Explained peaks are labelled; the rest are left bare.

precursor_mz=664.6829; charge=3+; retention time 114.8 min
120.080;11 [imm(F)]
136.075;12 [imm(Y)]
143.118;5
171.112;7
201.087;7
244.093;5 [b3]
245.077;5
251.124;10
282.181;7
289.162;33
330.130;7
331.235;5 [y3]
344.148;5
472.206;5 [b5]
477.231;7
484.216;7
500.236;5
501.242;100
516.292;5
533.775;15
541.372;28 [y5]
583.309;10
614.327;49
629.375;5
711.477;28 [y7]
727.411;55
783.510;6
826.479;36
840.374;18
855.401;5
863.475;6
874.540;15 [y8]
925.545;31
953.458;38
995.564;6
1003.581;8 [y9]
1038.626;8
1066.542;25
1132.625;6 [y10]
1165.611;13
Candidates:
1) GADEVVAFAEEYGLPIAIK	highly likely
Modified residues: none; Monoisotopic mass: 1991.0252 Da; Bond coverage: 8 of 18; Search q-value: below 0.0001; Source protein: Biotin-dependent acyl-coenzyme A carboxylase alpha3 subunit (accA3, P96890); Organism: Mycobacterium tuberculosis
Further peaks fit a co-eluting peptide: VAEEAGPDALIVVLLPDGGR, 3+, precursor 664.37. Ions: 171.11 b2, 289.16 y3, 500.24 b5, 501.24 y5, 614.33 y6, 727.41 y7, 826.48 y8, 840.37 b9, 925.55 y9, 953.46 b10, 1038.63 y10, 1066.54 b11, 1165.61 b12

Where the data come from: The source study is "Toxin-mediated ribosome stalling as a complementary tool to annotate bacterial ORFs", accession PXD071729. Source organism: Mycobacterium tuberculosis H37Rv. The digestion used trypsin. What were the spectra measured on? Orbitrap Eclipse.